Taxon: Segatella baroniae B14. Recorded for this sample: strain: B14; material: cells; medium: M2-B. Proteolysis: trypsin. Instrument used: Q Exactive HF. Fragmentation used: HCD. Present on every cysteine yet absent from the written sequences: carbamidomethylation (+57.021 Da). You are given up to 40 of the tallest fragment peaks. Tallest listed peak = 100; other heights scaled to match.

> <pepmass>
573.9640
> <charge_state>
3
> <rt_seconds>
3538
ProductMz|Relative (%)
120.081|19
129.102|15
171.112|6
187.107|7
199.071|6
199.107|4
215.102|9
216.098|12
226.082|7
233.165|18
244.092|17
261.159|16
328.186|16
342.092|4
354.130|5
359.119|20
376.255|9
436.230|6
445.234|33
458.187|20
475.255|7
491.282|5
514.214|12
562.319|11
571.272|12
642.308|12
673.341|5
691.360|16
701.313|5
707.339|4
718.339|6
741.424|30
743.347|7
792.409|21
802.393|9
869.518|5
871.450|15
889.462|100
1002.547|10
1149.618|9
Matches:
1. NEDVLFIPTEADKTK (about even, 50%)
2. NEDVIFIPTEADKTK (about even, 50%)
Leucine and isoleucine cannot be told apart here.
Measured neutral mass: 1718.870 Da
Annotated peaks for the first candidate: 889.46: y8, 445.23: y8²⁺, 792.41: y7, 359.12: b3, 458.19: b4, 120.08: imm(F), 233.17: int(LF-CO), 244.09: b2, 261.16: int(LF), 691.36: y6, 328.19: int(DVL), 871.45: y8-H2O, 129.10: y1-H2O, 216.10: a2, 514.21: int(PTEAD), 642.31: int(PTEADK), 571.27: b5, 562.32: y5, 1002.55: y9, 376.26: y3, 1149.62: y10, 215.10: int(DV), 226.08: b2-H2O, 475.26: int(DVLF), 187.11: int(DV-CO), 171.11: int(PT-CO), 718.34: b6, 436.23: y8-H2O²⁺, 491.28: y4, 701.31: b6-NH3, 199.11: int(PT), 342.09: b3-NH3